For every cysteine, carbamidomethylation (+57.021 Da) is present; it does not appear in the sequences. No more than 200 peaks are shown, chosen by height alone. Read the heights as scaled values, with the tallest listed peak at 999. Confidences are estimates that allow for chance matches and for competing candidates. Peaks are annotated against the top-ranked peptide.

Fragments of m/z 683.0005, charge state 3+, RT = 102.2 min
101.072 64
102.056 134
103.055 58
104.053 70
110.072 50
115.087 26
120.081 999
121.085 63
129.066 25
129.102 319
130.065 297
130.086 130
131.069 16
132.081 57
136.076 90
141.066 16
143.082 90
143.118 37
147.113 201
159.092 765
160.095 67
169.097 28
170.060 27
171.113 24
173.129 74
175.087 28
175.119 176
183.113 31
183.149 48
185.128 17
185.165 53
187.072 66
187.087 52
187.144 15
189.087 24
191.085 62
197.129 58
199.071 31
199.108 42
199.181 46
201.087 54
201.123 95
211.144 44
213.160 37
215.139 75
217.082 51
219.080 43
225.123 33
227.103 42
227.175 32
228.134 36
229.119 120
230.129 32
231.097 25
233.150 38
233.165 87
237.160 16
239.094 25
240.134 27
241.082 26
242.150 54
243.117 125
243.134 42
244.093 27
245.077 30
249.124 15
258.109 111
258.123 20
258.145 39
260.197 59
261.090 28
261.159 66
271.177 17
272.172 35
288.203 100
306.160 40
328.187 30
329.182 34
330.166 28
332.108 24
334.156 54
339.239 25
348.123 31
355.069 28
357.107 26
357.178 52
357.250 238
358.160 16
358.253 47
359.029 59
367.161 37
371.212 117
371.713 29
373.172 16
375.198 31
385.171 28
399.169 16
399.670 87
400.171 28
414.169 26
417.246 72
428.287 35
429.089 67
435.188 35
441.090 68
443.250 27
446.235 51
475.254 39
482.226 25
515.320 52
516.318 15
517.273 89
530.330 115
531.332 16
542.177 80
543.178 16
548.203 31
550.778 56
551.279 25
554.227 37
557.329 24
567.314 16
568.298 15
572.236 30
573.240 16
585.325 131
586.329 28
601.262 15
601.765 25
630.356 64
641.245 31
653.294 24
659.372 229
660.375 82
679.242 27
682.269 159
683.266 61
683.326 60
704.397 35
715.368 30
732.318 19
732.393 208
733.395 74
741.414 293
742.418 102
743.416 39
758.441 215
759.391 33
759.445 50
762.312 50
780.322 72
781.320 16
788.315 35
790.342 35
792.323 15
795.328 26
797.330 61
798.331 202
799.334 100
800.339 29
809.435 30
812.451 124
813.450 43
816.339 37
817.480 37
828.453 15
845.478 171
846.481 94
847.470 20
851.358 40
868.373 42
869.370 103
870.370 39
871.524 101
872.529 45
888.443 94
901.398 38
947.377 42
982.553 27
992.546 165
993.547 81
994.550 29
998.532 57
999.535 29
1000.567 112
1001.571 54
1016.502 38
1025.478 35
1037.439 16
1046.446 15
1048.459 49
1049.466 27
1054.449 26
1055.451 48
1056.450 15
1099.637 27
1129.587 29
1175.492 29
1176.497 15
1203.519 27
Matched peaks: 175.119 -> y1 +R, 288.203 -> y2 +I, 417.246 -> y3 +E, 530.330 -> y4 +L, 659.372 -> y5 +E, 758.441 -> y6 +V, 871.524 -> y7 +L, 1000.567 -> y8 +E, 1099.637 -> y9 +V, 187.072 -> b2 +AD, 258.109 -> b3 +A, 357.178 -> b4 +V, 816.339 -> b8, 947.377 -> b9 +M, 1046.446 -> b10 +V, 1175.492 -> b11 +E, 271.177 -> y2-NH3, 741.414 -> y6-NH3, 371.212 -> y6-NH3++, 982.553 -> y8-H2O, 715.368 -> y12-NH3++, 798.331 -> b8-H2O, 329.182 -> a4, 332.108 -> internal-DSE, 348.123 -> internal-SEM, 101.072 -> imm Q, 102.056 -> imm E, 104.053 -> imm M, 371.713 -> y6-NH3++ isotope, 531.332 -> y4 isotope, 660.375 -> y5 isotope, 742.418 -> y6-NH3 isotope, 743.416 -> y6-NH3 2nd isotope, 759.445 -> y6 isotope, 799.334 -> b8-H2O isotope, 800.339 -> b8-H2O 2nd isotope, 872.529 -> y7 isotope, 1001.571 -> y8 isotope, 1176.497 -> b11 isotope
Candidates:
  ADAVQDSEMVELVELEIR as its M+1 isotope (prob. 80%)
  ADAVQ[Deamidated]DSEMVELVELEIR (prob. 10%)
Source protein: Elongation factor Tu, mitochondrial (TUFM, P49411)

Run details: The sample comes from Homo sapiens. Conditions of this sample: material: bladder tissue; method: LC-MS/MS, Q Exactive HF. Enzymatic digestion was performed using trypsin. Which fragmentation method? HCD.